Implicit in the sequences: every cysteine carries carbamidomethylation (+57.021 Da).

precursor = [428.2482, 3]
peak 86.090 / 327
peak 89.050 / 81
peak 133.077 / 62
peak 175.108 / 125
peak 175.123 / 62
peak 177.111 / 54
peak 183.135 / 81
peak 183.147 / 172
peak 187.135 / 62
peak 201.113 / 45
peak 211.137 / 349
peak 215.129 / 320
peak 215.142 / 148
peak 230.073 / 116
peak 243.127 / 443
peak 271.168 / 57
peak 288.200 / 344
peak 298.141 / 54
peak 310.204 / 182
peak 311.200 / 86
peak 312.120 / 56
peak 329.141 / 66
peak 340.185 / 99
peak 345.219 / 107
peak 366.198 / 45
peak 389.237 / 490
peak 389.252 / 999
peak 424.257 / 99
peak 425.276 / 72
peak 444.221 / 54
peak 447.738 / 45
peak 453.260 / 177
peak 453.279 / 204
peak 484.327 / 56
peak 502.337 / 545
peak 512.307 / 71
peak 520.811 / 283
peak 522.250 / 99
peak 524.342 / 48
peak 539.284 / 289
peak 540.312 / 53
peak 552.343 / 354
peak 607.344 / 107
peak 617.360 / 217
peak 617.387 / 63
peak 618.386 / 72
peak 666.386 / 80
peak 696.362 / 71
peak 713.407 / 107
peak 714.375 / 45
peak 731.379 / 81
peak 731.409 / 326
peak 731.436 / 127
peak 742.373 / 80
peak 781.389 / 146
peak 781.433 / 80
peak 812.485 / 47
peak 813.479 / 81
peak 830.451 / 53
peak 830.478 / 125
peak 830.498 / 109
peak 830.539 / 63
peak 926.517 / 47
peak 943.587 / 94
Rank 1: LEPLVNDLTLR (confident)
Theoretical neutral mass: 1281.7293 Da
Precursor error: -5.0 ppm
Backbone bonds with an ion: 8 of 10
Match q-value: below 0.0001
Protein match: Inhibitor of nuclear factor kappa-B kinase-interacting protein (IKBIP, Q70UQ0)
Marked peaks:
peak 86.090 / 327 unknown
peak 89.050 / 81 unknown
peak 133.077 / 62 unknown
peak 175.108 / 125 unknown
peak 175.123 / 62 unknown
peak 177.111 / 54 unknown
peak 183.135 / 81 unknown
peak 183.147 / 172 unknown
peak 187.135 / 62 unknown
peak 201.113 / 45 unknown
peak 211.137 / 349 unknown
peak 215.129 / 320 unknown
peak 215.142 / 148 a2
peak 230.073 / 116 unknown
peak 243.127 / 443 unknown
peak 271.168 / 57 unknown
peak 288.200 / 344 y2
peak 298.141 / 54 unknown
peak 310.204 / 182 unknown
peak 311.200 / 86 unknown
peak 312.120 / 56 unknown
peak 329.141 / 66 unknown
peak 340.185 / 99 b3
peak 345.219 / 107 unknown
peak 366.198 / 45 unknown
peak 389.237 / 490 unknown
peak 389.252 / 999 y3
peak 424.257 / 99 internal PLVN
peak 425.276 / 72 a4
peak 444.221 / 54 unknown
peak 447.738 / 45 unknown
peak 453.260 / 177 unknown
peak 453.279 / 204 b4
peak 484.327 / 56 y4-H2O
peak 502.337 / 545 y4
peak 512.307 / 71 unknown
peak 520.811 / 283 y9²⁺
peak 522.250 / 99 unknown
peak 524.342 / 48 unknown
peak 539.284 / 289 internal PLVND
peak 540.312 / 53 unknown
peak 552.343 / 354 b5
peak 607.344 / 107 unknown
peak 617.360 / 217 y5
peak 617.387 / 63 unknown
peak 618.386 / 72 unknown
peak 666.386 / 80 b6
peak 696.362 / 71 unknown
peak 713.407 / 107 unknown
peak 714.375 / 45 y6-NH3
peak 731.379 / 81 unknown
peak 731.409 / 326 y6
peak 731.436 / 127 unknown
peak 742.373 / 80 unknown
peak 781.389 / 146 unknown
peak 781.433 / 80 unknown
peak 812.485 / 47 unknown
peak 813.479 / 81 unknown
peak 830.451 / 53 unknown
peak 830.478 / 125 y7
peak 830.498 / 109 unknown
peak 830.539 / 63 unknown
peak 926.517 / 47 unknown
peak 943.587 / 94 unknown

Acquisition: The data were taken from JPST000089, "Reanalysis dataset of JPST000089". The material is from Homo sapiens. The proteins underwent trypsin digestion. Data acquired on TripleTOF 5600.